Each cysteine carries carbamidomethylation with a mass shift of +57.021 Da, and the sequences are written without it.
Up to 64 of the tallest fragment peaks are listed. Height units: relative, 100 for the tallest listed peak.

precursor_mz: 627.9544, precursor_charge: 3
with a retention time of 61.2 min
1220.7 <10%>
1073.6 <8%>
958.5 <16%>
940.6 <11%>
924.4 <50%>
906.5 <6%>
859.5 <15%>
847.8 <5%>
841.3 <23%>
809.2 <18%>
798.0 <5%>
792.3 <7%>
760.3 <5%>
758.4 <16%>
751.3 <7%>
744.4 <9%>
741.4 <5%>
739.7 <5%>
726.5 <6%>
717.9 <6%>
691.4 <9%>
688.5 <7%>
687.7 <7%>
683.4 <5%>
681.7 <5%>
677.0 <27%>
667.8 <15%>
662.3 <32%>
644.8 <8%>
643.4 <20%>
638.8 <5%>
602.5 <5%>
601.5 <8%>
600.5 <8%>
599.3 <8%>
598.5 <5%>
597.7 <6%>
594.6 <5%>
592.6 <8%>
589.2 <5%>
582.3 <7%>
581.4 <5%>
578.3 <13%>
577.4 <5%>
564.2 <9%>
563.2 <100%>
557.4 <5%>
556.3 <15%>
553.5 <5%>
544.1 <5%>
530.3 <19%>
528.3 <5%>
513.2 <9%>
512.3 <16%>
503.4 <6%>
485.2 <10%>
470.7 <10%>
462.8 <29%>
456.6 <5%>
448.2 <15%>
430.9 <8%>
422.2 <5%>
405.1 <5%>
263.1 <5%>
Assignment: VGCNVLDTVDM(+15.99)VDCLR
P(correct): 0.99
Next best: none close
Modified residues: oxidation on M11
Calculated monoisotopic mass: 1880.8431 Da
Mass error: -0.9 ppm
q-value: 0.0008
Precursor neutral mass: 1880.841 Da
Matched peaks: 448.2: y3, 662.3: y5, 405.1: y6++, 924.4: y7, 462.8: y7++, 677.0: y11++, 726.5: y12++, 530.3: b5, 643.4: b6, 758.4: b7, 859.5: b8, 958.5: b9, 1073.6: b10, 1220.7: b11, 798.0: b14++, 792.3: y6-NH3, 906.5: y7-H2O, 667.8: y11-H2O++, 470.7: b9-H2O++, 528.3: b10-H2O++, 512.3: y8++ or b5-H2O, 563.2: y4 or y9++

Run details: Species in the dataset: Mus musculus and Rattus norvegicus. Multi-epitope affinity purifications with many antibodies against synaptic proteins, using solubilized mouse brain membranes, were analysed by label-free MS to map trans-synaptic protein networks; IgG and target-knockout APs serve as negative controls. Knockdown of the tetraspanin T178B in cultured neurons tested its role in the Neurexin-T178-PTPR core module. Conditions of this sample: material: brain membrane fraction; treatment: affinity purification with anti-NLGN3; method: Orbitrap Elite, CID top10. The proteins had been digested by trypsin. Dissociation method: CID. Fragments were measured at unit resolution, so match them within 0.5 m/z.